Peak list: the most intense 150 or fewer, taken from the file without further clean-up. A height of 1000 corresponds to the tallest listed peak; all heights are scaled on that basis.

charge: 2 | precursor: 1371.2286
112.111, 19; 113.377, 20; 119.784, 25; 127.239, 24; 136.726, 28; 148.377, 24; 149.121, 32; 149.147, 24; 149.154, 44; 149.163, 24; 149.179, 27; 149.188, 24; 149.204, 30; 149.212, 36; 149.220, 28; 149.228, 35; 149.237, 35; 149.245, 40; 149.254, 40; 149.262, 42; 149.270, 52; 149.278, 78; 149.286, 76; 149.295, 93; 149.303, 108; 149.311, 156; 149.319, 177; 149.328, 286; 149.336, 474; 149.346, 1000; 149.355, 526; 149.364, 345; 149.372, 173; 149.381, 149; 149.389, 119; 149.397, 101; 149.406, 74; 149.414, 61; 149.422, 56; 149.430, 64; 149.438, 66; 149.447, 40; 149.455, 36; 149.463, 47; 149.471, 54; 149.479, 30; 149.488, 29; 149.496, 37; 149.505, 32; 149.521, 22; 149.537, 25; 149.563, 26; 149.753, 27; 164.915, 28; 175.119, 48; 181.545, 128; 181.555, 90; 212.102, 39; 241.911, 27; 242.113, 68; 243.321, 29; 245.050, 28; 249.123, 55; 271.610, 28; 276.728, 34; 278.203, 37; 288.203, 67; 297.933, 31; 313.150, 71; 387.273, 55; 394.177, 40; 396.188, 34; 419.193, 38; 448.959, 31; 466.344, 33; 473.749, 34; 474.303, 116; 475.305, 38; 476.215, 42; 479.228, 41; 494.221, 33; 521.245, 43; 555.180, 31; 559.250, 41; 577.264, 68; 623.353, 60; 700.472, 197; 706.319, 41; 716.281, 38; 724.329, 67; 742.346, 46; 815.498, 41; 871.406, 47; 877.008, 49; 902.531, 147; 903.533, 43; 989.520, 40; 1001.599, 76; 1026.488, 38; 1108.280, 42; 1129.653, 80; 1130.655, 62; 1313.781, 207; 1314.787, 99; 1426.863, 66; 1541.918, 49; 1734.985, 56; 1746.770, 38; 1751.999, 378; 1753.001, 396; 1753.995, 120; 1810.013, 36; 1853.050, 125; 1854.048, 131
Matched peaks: 175.12 is y1 | 288.20 is y2 | 387.27 is y3 | 474.30 is y4 | 700.47 is y6 | 815.50 is y7 | 902.53 is y8 | 1001.60 is y9 | 1129.65 is y10 | 1313.78 is y11 | 1426.86 is y12 | 1752.00 is y15 | 1853.05 is y16 | 494.22 is b5 | 742.35 is b7 | 1734.99 is y15-NH3 | 242.11 is b3-H2O | 313.15 is b4-H2O | 476.22 is b5-H2O | 577.26 is b6-H2O | 724.33 is b7-H2O | 871.41 is b8-H2O | 623.35 is internal PNNIK[Propionyl] | 475.31 is y4+i | 903.53 is y8+i | 1130.66 is y10+i | 1314.79 is y11+i | 1753.00 is y15+i | 1754.00 is y15+2i | 1854.05 is y16+i
Match: TGTAYTFFTPNNIK[Propionyl]QVSDLISVLR
Confidence in the match: fairly confident
Other possibilities: -
Formula: C125H197N31O38
Theoretical neutral mass: 2740.4436 Da
Intensity explained: 32%
Cleavages seen: 15 of 23
From protein: Probable ATP-dependent RNA helicase DDX5 (DDX5, P17844)
Organism: Homo sapiens
Observed mass: 2740.443 Da
Order taken from the database: T1-Y5, T6-F7, P10-N12

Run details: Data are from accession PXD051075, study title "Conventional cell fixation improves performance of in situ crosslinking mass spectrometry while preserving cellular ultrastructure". The study's record names Escherichia coli and Homo sapiens. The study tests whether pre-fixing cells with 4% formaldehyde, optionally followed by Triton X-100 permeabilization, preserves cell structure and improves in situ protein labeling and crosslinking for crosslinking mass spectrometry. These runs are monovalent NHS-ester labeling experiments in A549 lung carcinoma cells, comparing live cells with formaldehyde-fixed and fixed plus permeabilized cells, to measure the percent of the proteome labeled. Sample conditions: strain: A549; material: cells; treatment: no fixation; dose: 1 mM labeling reagent; time: 30 min labeling; medium: Ham's F-12K with 10% FBS. Proteins were proteolysed with trypsin. Instrument: Orbitrap Eclipse (fragmentation by HCD).